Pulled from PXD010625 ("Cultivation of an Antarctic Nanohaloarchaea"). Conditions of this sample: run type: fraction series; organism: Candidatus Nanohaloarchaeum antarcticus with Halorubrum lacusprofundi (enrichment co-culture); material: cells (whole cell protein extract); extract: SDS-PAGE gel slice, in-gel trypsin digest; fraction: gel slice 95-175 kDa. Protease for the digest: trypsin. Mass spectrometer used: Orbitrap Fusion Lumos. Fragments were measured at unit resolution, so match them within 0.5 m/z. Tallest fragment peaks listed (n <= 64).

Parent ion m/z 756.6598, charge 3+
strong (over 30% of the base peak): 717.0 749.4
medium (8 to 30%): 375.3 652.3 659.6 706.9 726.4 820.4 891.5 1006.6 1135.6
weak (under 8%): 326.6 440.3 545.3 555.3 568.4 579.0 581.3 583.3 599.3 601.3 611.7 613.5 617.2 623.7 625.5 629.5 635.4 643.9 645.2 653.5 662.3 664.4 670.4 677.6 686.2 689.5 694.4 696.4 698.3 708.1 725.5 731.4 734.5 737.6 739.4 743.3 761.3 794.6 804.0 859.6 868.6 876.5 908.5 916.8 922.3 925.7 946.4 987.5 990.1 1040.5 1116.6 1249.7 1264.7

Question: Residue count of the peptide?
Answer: 20 residues long.

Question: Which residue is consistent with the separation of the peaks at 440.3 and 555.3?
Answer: A residue mass of 115.0, that of aspartate (D), matches the observed gap of 115.0.

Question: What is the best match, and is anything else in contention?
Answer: TSTENEVDQEEDAAPPDQHR
Estimated confidence: very high, 99%
Not ruled out: nothing close

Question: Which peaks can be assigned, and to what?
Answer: [(440.3, "y3"), (555.3, "y4"), (652.3, "y5"), (749.4, "y6"), (375.3, "y6^2+"), (820.4, "y7"), (891.5, "y8"), (1006.6, "y9"), (1135.6, "y10"), (568.4, "y10^2+"), (1264.7, "y11"), (804.0, "y14^2+"), (990.1, "y17^2+"), (1040.5, "y18^2+"), (662.3, "b6"), (761.3, "b7"), (876.5, "b8"), (731.4, "y6-H2O"), (717.0, "y19-H2O^3+"), (653.5, "y5 isotope")]

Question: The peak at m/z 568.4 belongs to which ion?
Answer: The identity of the m/z 568.4 peak is y10^2+: the last 10 residues (EDAAPPDQHR), charge 2+.